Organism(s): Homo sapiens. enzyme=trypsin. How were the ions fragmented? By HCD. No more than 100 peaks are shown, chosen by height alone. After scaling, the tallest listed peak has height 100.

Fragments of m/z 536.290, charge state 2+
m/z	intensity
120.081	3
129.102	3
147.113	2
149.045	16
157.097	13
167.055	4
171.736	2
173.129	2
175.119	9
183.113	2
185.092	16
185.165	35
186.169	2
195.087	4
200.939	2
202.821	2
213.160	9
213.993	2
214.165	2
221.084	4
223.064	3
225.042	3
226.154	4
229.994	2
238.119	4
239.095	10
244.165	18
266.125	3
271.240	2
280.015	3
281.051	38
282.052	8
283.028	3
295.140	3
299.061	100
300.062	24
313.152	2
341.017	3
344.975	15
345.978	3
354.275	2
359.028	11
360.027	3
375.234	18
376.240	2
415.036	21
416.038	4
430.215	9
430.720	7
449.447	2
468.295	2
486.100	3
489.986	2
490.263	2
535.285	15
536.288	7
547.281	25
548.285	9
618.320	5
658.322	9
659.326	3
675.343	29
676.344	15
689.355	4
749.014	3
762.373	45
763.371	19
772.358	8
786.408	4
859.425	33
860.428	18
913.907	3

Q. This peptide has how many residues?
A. 10 amino acid residues.

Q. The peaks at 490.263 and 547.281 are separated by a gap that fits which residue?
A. That is a gap of 57.018, so it matches glycine (G) (residue mass 57.021).

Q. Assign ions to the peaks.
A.
y1	175.119
a2	185.165
a2 13C	186.169
b2	213.160
b2 13C	214.165
internal-PSQ-H2O	295.140
internal-PSQ	313.152
y3	375.234
y3 13C	376.240
y8^2+	430.215
y8^2+ 13C	430.720
y4	490.263
y5	547.281
y5 13C	548.285
y6-NH3	658.322
y6-NH3 13C	659.326
y6	675.343
y6 13C	676.344
y7	762.373
y7 13C	763.371
y8	859.425
y8 13C	860.428

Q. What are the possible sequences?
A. LVPSQGDSIR
ID confidence: 0.90

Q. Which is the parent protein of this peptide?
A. Zinc finger protein 114 (ZNF114, Q8NC26), residues 138 to 147.

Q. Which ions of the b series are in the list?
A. b2.